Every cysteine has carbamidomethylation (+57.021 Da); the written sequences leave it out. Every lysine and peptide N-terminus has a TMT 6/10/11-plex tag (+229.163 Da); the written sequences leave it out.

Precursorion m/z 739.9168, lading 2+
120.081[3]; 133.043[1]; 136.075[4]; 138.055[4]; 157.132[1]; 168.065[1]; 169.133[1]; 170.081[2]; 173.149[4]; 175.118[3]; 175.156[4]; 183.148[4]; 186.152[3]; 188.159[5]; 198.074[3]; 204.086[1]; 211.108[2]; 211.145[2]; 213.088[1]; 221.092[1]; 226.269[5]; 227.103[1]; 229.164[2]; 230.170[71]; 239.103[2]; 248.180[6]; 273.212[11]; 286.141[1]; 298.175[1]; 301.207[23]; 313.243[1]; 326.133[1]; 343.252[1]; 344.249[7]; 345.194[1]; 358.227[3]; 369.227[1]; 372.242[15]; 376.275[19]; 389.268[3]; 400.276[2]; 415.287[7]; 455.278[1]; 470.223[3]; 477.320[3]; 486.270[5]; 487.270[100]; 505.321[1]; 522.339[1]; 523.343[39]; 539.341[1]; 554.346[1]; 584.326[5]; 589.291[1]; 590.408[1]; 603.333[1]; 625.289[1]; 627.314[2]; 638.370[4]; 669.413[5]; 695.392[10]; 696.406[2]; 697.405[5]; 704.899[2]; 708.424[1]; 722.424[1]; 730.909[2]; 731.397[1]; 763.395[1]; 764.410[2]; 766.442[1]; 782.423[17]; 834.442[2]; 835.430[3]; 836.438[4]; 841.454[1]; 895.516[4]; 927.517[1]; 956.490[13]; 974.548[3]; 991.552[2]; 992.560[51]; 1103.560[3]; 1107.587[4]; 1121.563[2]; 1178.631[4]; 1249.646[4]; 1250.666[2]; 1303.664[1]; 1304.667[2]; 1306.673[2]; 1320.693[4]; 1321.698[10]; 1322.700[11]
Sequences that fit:
1) AADPISGDFK | 99%
Formula: C61[13C]8H109N13[15N]2O20; Theoretical neutral mass: 1477.8182 Da; Bonds covered: 9 of 9; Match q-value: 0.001; Protein match: Proliferation marker protein Ki-67 (MKI67, P46013); Position in protein: 195-204; Measured neutral mass: 1477.819 Da; Cleavage: one end was not made by the enzyme
Ions assigned: [(120.081, "Imm-F"), (183.148, "internal PI-CO"), (211.145, "internal PI"), (213.088, "internal DP"), (230.170, "intact tag"), (273.212, "a1"), (298.175, "internal PIS"), (301.207, "b1"), (344.249, "a2"), (372.242, "b2"), (376.275, "y1"), (470.223, "internal PISGD"), (487.270, "b3"), (523.343, "y2"), (584.326, "b4"), (638.370, "y3"), (669.413, "a5"), (695.392, "y4"), (697.405, "b5"), (730.909, "prec-H2O++"), (731.397, "prec-NH3++"), (764.410, "y5-H2O"), (782.423, "y5"), (841.454, "b7"), (895.516, "y6"), (956.490, "b8"), (974.548, "y7-H2O"), (992.560, "y7"), (1103.560, "b9"), (1107.587, "y8"), (1178.631, "y9")]

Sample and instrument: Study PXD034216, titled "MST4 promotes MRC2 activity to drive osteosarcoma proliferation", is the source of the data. Organism: Homo sapiens. Conditions of this sample: strain: SaOS-2; material: osteosarcoma cells; tmt mix: MST4 overexpression and empty vector control, three replicates each. Enzyme used for proteolysis: trypsin. The measurements used Orbitrap Fusion as the mass spectrometer and HCD for fragmentation.